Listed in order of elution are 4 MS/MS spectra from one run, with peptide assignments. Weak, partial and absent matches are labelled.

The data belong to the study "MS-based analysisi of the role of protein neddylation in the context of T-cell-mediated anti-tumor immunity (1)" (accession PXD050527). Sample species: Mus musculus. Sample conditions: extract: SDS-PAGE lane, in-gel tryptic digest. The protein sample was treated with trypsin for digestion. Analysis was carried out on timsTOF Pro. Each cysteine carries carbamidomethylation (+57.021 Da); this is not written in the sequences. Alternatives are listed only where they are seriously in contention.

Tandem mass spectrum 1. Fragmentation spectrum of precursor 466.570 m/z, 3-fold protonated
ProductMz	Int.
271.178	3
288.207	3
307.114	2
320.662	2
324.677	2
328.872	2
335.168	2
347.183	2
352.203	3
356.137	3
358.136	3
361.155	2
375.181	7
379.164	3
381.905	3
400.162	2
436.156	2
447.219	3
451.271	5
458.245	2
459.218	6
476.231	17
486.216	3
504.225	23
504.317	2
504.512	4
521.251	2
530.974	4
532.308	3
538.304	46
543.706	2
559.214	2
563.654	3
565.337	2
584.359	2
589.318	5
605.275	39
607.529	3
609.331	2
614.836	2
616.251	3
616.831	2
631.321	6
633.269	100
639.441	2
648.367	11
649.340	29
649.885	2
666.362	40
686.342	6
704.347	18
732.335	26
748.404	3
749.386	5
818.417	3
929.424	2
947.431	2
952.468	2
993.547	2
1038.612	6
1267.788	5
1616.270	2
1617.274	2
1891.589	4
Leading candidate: RW[Dioxidation]EEVQSYIR - 90%
Cleavages seen: 7 of 9
Taxon: Mus musculus
Measured neutral mass: 1396.688 Da
Assignments:
m/z 633.269: b4
m/z 538.304: y4
m/z 666.362: y5
m/z 605.275: a4
m/z 649.340: y5-NH3
m/z 732.335: b5
m/z 504.225: b3
m/z 704.347: a5
m/z 476.231: a3
m/z 375.181: b2
m/z 451.271: y3
m/z 379.164: internal QSY
m/z 271.178: y2-NH3
m/z 288.207: y2
m/z 748.404: y6-NH3
m/z 486.216: b3-H2O
m/z 324.677: y5-H2O++
m/z 347.183: a2
m/z 947.431: b7
m/z 929.424: b7-H2O
m/z 361.155: internal QSY-H2O

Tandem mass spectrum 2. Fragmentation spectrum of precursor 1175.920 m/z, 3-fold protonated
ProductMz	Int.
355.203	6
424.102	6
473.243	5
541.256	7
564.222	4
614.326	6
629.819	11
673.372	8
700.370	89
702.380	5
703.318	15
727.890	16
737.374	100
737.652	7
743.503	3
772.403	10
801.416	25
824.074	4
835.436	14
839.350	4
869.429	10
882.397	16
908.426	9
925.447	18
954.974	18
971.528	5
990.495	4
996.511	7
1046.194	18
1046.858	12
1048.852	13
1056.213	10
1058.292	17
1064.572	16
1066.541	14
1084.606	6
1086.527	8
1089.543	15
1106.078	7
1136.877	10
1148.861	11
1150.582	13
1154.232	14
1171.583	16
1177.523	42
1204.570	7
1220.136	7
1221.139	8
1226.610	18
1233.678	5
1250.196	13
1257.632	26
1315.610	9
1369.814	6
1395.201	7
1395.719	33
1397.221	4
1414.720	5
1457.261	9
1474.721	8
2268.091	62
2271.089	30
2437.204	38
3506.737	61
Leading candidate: GAM[Oxidation]PPAPVPPGTPAPPGPATMM[Dioxidation]PDGTLGLTPPTTER - 20%; else GAM[Oxidation]PPAPVPPGTPAPPGPATM[Dioxidation]MPDGTLGLTPPTTER - 15%
Positional isomers that this scan does not fully resolve.
Measured neutral mass: 3524.738 Da
Assignments (best match):
m/z 737.374: b8
m/z 700.370: y6
m/z 2437.204: y24
m/z 1257.632: b14
m/z 801.416: y7
m/z 925.447: y17++
m/z 727.890: y14++
m/z 1089.543: b12
m/z 673.372: b8-CH4SO
m/z 1086.527: y21++
m/z 1395.201: y28++
m/z 541.256: b6
m/z 1084.606: y10
m/z 971.528: y9
m/z 564.222: internal PATMM[Dioxidation]

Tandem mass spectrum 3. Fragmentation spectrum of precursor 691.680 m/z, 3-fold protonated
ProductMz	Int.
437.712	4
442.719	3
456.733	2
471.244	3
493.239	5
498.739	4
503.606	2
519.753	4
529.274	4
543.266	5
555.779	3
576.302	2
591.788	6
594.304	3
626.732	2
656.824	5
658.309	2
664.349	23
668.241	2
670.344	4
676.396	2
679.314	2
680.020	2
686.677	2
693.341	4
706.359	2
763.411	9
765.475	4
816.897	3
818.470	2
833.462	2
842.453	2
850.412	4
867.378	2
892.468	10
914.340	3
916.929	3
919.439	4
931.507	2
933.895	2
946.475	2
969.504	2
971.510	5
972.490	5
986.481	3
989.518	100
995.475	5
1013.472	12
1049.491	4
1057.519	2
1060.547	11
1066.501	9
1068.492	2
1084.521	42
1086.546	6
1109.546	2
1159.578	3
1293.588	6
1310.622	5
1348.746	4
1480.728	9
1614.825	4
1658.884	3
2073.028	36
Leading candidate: EKNHIEDFAPEVAW[Dioxidation]VTR - 35%
Measured neutral mass: 2072.018 Da
Assignments:
m/z 989.518: y8
m/z 1084.521: b9
m/z 2073.028: prec
m/z 664.349: y5
m/z 1013.472: b8
m/z 1060.547: y9
m/z 892.468: y7
m/z 1066.501: b9-H2O
m/z 1480.728: b13
m/z 763.411: y6
m/z 1293.588: b11-NH3
m/z 971.510: y8-H2O
m/z 972.490: y16++
m/z 1310.622: b11
m/z 995.475: b8-H2O
m/z 498.739: b8-NH3++

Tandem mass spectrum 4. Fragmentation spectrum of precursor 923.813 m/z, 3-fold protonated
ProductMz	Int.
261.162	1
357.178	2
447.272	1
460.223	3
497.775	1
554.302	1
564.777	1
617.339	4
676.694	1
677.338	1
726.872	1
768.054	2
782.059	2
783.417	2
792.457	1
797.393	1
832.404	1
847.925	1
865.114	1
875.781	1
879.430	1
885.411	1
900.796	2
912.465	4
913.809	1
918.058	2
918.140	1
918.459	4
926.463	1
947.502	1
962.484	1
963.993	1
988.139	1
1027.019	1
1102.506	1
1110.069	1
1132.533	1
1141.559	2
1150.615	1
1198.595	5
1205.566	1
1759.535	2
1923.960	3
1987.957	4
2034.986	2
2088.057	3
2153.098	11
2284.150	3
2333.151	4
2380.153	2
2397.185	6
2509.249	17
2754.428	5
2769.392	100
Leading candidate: LFLNETQTQEITEDIPM[Dioxidation]KTLNMK - 25%; else LFLNETQTQEITEDIPMKTLNM[Dioxidation]K - 10%
Positional isomers that this scan does not fully resolve.
Measured neutral mass: 2768.417 Da
Assignments (best match):
m/z 2769.392: prec
m/z 2509.249: y21
m/z 2153.098: y18
m/z 1198.595: y20++
m/z 617.339: b5
m/z 1923.960: y16
m/z 2034.986: y17-NH3
m/z 1141.559: y19++
m/z 783.417: y13++
m/z 726.872: y12++
m/z 261.162: b2
m/z 554.302: y9++
m/z 918.140: prec-NH3+++
m/z 962.484: y16++
m/z 847.925: y14++
m/z 947.502: b8